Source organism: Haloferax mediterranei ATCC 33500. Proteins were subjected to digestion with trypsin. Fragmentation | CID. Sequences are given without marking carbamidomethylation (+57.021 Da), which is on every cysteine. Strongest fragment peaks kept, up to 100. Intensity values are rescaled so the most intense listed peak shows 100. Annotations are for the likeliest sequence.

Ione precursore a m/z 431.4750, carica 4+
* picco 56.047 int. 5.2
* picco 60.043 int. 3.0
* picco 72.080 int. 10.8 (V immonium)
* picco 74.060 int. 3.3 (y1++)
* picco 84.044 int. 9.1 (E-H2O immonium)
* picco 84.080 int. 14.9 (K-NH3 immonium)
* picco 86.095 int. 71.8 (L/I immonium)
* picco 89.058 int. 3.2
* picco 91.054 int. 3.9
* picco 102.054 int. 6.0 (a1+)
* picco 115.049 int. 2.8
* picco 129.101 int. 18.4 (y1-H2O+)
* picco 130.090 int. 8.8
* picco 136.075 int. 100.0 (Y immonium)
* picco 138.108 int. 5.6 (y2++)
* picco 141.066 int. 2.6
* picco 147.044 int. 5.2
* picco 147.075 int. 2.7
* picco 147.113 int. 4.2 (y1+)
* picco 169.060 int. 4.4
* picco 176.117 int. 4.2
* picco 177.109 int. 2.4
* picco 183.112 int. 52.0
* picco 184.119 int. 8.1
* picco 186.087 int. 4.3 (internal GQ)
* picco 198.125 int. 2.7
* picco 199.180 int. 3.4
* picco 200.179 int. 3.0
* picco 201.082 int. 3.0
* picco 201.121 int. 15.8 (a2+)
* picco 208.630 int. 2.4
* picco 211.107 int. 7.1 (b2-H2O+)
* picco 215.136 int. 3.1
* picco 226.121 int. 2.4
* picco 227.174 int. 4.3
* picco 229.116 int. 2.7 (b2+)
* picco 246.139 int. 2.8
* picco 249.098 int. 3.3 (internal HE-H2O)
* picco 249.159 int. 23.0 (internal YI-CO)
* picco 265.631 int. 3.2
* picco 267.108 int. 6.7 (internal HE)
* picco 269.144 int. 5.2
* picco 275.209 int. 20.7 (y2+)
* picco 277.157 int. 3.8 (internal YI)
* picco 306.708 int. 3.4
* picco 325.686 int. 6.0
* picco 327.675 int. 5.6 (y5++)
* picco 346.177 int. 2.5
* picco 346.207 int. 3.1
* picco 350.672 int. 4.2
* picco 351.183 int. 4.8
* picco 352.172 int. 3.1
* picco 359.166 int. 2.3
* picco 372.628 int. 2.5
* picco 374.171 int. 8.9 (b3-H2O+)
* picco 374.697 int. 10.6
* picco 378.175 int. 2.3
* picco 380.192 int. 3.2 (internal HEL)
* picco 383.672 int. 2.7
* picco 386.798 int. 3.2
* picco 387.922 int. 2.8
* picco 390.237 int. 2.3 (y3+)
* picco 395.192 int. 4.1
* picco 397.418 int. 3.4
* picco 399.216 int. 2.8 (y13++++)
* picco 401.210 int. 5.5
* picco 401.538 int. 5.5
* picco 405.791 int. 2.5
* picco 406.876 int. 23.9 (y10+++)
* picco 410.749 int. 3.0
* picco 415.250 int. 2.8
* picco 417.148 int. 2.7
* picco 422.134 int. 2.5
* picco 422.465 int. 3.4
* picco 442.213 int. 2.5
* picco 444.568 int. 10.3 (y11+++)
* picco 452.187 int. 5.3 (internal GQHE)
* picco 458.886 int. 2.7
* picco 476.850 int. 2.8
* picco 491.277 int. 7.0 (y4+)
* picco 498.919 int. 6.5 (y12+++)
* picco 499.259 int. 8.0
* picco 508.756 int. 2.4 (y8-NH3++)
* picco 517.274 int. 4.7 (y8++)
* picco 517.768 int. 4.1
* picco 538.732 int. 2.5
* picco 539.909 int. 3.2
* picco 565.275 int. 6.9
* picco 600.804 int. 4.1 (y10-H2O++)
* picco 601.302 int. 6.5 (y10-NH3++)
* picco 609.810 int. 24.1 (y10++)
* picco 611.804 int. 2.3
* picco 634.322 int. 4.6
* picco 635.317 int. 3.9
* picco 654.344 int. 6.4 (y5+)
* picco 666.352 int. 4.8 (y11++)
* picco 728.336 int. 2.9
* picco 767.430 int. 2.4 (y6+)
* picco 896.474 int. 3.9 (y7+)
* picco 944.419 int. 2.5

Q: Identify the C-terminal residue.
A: Lysine (K)

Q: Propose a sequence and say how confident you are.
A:
1. EVYIGQHELYTDKK [0.99]